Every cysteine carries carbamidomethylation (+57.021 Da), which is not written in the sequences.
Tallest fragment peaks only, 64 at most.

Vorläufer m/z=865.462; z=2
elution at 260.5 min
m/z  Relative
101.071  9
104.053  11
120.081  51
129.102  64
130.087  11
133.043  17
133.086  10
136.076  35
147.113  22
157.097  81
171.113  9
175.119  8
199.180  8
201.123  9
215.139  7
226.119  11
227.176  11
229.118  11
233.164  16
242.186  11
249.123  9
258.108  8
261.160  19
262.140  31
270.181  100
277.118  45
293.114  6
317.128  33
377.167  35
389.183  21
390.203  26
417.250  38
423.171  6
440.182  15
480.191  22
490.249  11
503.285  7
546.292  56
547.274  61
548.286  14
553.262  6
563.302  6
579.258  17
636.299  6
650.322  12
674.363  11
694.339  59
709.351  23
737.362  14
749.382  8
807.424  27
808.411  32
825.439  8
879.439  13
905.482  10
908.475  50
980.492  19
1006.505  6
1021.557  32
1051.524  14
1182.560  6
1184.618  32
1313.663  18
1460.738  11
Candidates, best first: {"(carb)-LLFEYLTLFGIDDK": "confident, 99%"}
Mods: carbamylation on the N-terminus | Protein: Histidine--tRNA ligase, cytoplasmic (HARS1, P12081) | Residues: 304-317 | Protein's organism: Homo sapiens | Order taken from the database: none
Annotation: y1 (147.11), y2 (262.14), y3 (377.17), y4 (490.25), y5 (547.27), y6 (694.34), y7 (807.42), y8 (908.48), y9 (1021.56), y10 (1184.62), y11 (1313.66), y12 (1460.74), b1 (157.10), b2 (270.18), b3 (417.25), b4 (546.29), b5 (709.35), y1-NH3 (130.09), b7-H2O (905.48), a1 (129.10), a2 (242.19), int GI (171.11), int ID-CO (201.12), int LT (215.14), int ID (229.12), int LF-CO (233.16), int FE-CO (249.12), int LF (261.16), int FE (277.12), int EY (293.11), int LFE (390.20), int FEY (440.18), int LFEY (553.26), imm F (120.08), imm Y (136.08)

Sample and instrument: Sample species: Homo sapiens. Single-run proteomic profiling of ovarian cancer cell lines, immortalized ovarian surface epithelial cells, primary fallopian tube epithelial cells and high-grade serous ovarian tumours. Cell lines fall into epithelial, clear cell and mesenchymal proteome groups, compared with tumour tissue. Recorded for this sample: material: cell line; strain: KURAMOCHI. The protein sample was treated with trypsin for digestion. Fragmentation by HCD.